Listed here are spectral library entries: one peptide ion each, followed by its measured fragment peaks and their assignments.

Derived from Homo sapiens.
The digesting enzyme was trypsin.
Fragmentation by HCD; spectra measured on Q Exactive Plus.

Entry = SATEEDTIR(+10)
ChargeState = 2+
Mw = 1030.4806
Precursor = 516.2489
#Product m/z,relative abundance,assignment
112.076,10,
116.071,12,
129.103,24,
130.086,77,
131.082,60,a2
136.076,36,
143.082,8,
143.118,10,
145.098,27,
151.140,9,
157.098,30,
159.076,34,b2
161.092,20,
171.113,15,
173.092,13,
173.129,99,
175.108,80,
185.092,46,
185.129,18,y1
187.144,49,
189.087,11,
199.107,8,
201.071,11,
201.123,25,
203.103,64,
204.134,12,
213.088,9,
230.082,8,
231.097,29,
237.125,11,
242.115,17,b3-H2O
244.093,14,
244.948,7,
268.130,20,
286.140,31,
294.147,15,
317.865,7,
348.156,9,
399.261,9,y3
402.236,31,
405.253,12,
406.262,11,
406.736,12,
414.234,15,
448.247,12,
463.725,13,y8-H2O 2+
501.019,23,
514.287,21,y4
523.287,29,
587.290,40,
616.332,100,
635.302,8,
643.331,46,y5
665.300,13,
703.353,8,
729.412,58,
764.369,12,
766.378,20,
772.375,30,y6
780.347,11,
828.347,11,
830.478,82,
831.388,19,
844.349,10,
859.396,9,
863.407,13,
873.422,47,y7
ID confidence: confident